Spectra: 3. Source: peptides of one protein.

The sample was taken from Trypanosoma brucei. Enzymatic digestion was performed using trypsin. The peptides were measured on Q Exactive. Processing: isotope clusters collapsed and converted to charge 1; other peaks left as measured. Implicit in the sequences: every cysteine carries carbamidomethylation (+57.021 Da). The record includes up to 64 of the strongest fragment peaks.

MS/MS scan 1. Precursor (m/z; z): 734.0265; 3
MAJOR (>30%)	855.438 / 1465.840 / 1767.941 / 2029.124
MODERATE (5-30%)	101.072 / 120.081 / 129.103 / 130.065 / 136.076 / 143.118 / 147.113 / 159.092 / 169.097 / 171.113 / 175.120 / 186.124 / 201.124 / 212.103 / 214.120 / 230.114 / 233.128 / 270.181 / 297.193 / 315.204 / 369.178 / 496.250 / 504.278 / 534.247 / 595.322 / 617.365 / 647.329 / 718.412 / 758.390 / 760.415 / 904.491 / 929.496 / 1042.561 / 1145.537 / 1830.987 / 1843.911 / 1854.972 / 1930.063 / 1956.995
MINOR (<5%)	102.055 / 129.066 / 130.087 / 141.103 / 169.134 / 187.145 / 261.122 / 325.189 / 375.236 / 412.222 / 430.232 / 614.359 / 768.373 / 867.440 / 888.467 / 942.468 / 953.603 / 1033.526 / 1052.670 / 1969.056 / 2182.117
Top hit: VGDPVHYVYDLSPYVSSFR (99%)
Ions assigned:
120.081  imm. F
129.103  a2+
136.076  imm. Y
175.120  y1+
369.178  b4+
496.250  y4+
595.322  y5+
758.390  y6+
768.373  b7+
855.438  y7+
867.440  b8+
942.468  y8+
1145.537  b10+

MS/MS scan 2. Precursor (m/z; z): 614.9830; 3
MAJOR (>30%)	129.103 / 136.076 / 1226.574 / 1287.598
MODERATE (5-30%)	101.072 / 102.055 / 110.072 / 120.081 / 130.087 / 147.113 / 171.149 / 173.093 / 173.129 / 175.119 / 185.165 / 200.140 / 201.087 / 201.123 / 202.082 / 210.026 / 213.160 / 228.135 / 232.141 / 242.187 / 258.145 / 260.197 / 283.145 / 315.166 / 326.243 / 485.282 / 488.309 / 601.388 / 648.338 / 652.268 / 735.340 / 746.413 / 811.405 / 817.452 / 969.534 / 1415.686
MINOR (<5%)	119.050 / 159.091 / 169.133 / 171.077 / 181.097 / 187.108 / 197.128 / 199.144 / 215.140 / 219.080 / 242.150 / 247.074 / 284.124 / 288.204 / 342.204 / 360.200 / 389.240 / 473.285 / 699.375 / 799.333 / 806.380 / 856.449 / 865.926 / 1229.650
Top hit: ISNLKPDTYYCVEIK (99%)
Ions assigned:
102.055  imm. E
129.103  y1-H2O+
130.087  y1-NH3+
136.076  imm. Y
147.113  y1+
173.129  a2+
201.123  b2+
242.187  y2-H2O+
260.197  y2+
315.166  b3+
342.204  int VEI
389.240  y3+
488.309  y4+
648.338  y5+
811.405  y6+
1287.598  y10+
1415.686  y11+

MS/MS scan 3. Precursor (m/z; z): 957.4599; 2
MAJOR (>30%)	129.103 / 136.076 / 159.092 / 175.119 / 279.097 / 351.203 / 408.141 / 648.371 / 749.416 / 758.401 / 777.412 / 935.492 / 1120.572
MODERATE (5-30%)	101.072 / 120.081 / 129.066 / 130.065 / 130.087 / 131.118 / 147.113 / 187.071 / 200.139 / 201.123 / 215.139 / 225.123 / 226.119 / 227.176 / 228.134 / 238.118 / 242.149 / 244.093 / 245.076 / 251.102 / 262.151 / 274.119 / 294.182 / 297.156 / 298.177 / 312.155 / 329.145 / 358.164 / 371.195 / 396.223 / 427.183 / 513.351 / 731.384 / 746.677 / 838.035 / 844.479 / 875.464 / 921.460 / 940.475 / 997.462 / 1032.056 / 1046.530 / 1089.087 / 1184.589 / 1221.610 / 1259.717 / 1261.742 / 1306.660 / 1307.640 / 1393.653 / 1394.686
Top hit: YDELSWGQWTPTVGFK (99%)
Ions assigned:
101.072  imm. Q
120.081  imm. F
129.103  y1-H2O+
130.087  y1-NH3+
136.076  imm. Y
147.113  y1+
159.092  imm. W
201.123  int LS
245.076  int DE
251.102  a2+
274.119  int SW
279.097  b2+
294.182  y2+
298.177  int PTV
351.203  y3+
358.164  int DEL
408.141  b3+
648.371  y6+
749.416  y7+
935.492  y8+
1046.530  y9-NH3+
1120.572  y10+
1306.660  y11+

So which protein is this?
Fibronectin type-III domain-containing protein (Tb09.160.0650, Q38FX4).